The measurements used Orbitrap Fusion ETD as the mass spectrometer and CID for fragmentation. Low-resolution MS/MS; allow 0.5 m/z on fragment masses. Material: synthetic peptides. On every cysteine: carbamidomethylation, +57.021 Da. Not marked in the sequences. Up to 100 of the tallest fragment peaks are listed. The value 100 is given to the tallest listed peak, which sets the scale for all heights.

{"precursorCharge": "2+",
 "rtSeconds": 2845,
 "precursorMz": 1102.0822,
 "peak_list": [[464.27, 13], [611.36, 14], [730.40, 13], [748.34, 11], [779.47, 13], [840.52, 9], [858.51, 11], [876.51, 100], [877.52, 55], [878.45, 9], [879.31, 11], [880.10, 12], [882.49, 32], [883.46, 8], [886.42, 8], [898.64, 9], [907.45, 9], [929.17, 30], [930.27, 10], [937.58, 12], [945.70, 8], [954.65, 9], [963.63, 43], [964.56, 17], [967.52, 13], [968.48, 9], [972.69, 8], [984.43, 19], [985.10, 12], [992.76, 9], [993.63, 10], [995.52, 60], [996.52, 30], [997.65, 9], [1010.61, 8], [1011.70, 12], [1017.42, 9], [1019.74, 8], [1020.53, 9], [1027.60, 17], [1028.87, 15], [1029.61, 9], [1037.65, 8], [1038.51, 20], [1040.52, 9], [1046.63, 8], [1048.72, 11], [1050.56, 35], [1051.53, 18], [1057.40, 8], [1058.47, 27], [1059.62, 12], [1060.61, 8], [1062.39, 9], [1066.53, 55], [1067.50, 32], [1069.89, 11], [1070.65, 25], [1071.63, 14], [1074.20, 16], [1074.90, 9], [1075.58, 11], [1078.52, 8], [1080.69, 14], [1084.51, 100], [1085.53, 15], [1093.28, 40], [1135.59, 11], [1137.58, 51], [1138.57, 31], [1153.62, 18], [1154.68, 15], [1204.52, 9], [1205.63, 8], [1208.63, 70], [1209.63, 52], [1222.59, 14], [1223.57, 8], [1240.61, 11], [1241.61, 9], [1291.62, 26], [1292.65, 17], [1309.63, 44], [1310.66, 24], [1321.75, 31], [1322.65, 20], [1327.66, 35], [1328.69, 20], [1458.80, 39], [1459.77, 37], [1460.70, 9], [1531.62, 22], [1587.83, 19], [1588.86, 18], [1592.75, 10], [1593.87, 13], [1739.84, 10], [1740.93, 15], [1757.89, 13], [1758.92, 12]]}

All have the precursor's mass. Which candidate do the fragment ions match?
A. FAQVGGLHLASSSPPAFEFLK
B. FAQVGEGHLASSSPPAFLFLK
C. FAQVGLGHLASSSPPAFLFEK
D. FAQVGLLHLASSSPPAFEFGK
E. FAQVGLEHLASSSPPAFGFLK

E - FAQVGLEHLASSSPPAFGFLK.

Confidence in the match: 0.99
Marked peaks: 464.27 is y4, 611.36 is y5, 779.47 is y7, 876.51 is y8, 963.63 is y9, 1050.56 is y10, 1137.58 is y11, 1208.63 is y12, 1321.75 is y13, 1458.80 is y14, 1587.83 is y15, 1757.89 is y17, 929.17 is y18++, 882.49 is b8, 995.52 is b9, 1066.53 is b10, 1153.62 is b11, 1240.61 is b12, 1327.66 is b13, 1592.75 is b16, 1739.84 is b17, 972.69 is b19++, 858.51 is y8-H2O, 945.70 is y9-H2O, 1740.93 is y17-NH3, 1019.74 is y20-H2O++, 1135.59 is b11-H2O, 1222.59 is b12-H2O, 1309.63 is b13-H2O, 967.52 is a9, 1093.28 is parent-H2O++, 877.52 is y8 isotope, 883.46 is b8 isotope, 964.56 is y9 isotope, 996.52 is b9 isotope, 1051.53 is y10 isotope, 1067.50 is b10 isotope, 1138.57 is y11 isotope, 1154.68 is b11 isotope, 1209.63 is y12 isotope, 1241.61 is b12 isotope, 1322.65 is y13 isotope, 1328.69 is b13 isotope, 1459.77 is y14 isotope, 1588.86 is y15 isotope, 1758.92 is y17 isotope